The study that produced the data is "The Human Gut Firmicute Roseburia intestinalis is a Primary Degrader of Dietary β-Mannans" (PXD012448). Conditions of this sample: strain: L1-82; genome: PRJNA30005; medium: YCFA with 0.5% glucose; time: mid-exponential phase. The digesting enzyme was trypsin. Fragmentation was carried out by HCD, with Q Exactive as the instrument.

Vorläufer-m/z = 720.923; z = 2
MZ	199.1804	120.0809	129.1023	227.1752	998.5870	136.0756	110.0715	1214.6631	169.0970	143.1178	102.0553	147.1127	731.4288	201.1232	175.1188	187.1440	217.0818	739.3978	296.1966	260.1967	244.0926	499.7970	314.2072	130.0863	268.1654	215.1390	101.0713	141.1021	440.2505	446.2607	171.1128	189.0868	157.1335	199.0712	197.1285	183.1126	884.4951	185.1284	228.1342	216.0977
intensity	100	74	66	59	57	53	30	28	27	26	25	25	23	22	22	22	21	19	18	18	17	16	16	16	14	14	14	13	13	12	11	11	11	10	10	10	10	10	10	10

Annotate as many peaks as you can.
  147.1127 y1
  260.1967 y2
  446.2607 y4
  731.4288 y7
  998.5870 y10
  499.7970 y10(2+)
  1214.6631 y12
  227.1752 b2
  314.2072 b3
  129.1023 y1-H2O
  130.0863 y1-NH3
  296.1966 b3-H2O
  199.1804 a2
  141.1021 int PA-CO
  143.1178 int AV-CO
  157.1335 int AI-CO
  169.0970 int PA
  171.1128 int AV
  183.1126 int LS-H2O
  185.1284 int AI
  189.0868 int SE-CO
  199.0712 int SE-H2O
  201.1232 int LS
  217.0818 int SE
  268.1654 int PAV
  440.2505 int PAVTA
  102.0553 imm E

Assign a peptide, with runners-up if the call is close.
1. ILSEPAVTAIADIK, 99%